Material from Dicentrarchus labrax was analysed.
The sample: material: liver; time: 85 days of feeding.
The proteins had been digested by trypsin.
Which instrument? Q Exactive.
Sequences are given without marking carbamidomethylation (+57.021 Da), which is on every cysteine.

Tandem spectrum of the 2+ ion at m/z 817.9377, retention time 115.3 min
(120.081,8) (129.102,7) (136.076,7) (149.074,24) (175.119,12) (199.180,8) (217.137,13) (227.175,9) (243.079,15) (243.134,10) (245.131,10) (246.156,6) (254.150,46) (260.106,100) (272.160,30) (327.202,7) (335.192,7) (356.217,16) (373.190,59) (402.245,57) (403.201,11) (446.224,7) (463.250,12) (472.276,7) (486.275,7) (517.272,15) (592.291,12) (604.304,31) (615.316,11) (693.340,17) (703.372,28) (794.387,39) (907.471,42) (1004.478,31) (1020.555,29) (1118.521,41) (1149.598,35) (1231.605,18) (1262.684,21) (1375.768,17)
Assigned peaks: y3 +TSK at 335.192, y4 +Q at 463.250, y5 +E at 592.291, y6 +T at 693.340, y7 +T at 794.387, y8 +I at 907.471, y9 +I at 1020.555, y10 +E at 1149.598, y11 +L at 1262.684, y12 +L at 1375.768, b2 +MQ at 260.106, b3 +L at 373.190, b4 +L at 486.275, b5 +E at 615.316, y1-H2O at 129.102, y4-NH3 at 446.224, b2-NH3 at 243.079, internal LL-CO at 199.180, internal LL at 227.175, internal LE at 243.134, internal LLE at 356.217
Matches:
- MQLLEIITTEQTSK (99%)
Modified residues: none
Elemental formula: C70H123N17O25S
Theoretical neutral mass: 1633.8597 Da
Error: +0.7 ppm